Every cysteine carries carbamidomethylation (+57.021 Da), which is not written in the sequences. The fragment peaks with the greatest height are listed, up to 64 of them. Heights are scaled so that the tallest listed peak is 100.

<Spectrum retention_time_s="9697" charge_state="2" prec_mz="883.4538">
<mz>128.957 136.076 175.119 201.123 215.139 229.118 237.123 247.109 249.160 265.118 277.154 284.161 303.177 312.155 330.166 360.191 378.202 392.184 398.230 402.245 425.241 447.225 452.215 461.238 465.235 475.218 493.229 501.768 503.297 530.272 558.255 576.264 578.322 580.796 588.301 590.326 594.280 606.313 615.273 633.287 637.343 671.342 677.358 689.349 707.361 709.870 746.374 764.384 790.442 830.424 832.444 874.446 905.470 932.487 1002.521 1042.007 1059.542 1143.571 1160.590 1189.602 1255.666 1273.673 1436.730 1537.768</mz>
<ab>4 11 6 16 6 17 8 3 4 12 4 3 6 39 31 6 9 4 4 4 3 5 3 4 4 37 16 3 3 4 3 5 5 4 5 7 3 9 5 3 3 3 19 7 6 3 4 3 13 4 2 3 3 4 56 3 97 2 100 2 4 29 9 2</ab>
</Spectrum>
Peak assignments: 136.076 = imm(Y), 175.119 = y1, 201.123 = a2, 215.139 = internal LT, 229.118 = b2, 237.123 = internal TY-CO, 247.109 = internal TY-H2O, 249.160 = internal YL-CO, 265.118 = internal TY, 277.154 = internal YL, 303.177 = y2, 312.155 = b3-H2O, 330.166 = b3, 360.191 = internal LTY-H2O, 378.202 = internal LTY, 402.245 = y3, 465.235 = a4, 475.218 = b4-H2O, 493.229 = b4, 501.768 = y9++, 503.297 = y4, 530.272 = y10++, 578.322 = a5, 580.796 = y11++, 588.301 = b5-H2O, 590.326 = y5, 606.313 = b5, 637.343 = y12++, 677.358 = y6, 689.349 = b6-H2O, 707.361 = b6, 709.870 = y13-H2O++, 746.374 = b7-H2O, 764.384 = b7, 790.442 = y7, 874.446 = parent-H2O++, 905.470 = y8, 1002.521 = y9, 1059.542 = y10, 1143.571 = y11-NH3, 1160.590 = y11, 1255.666 = y12-H2O, 1273.673 = y12, 1436.730 = y13
Proposed peptide: DLTYLTGPDLSSTVQR (confidence 0.99)
Mods: none | Elemental formula: C76H124N20O28 | Monoisotopic mass: 1764.8894 Da | Error: +2.1 ppm | Matched intensity: 90% | Backbone bonds with an ion: 14 of 15 | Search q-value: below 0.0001 | Measured neutral mass: 1764.893 Da | Residues whose order the peaks leave open: D1-L2

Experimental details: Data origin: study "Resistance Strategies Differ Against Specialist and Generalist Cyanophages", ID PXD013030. Experimental condition: organism: Synechococcus; treatment: cyanophage infection. The proteins were cleaved with trypsin. MS/MS on Q Exactive, fragmentation by HCD.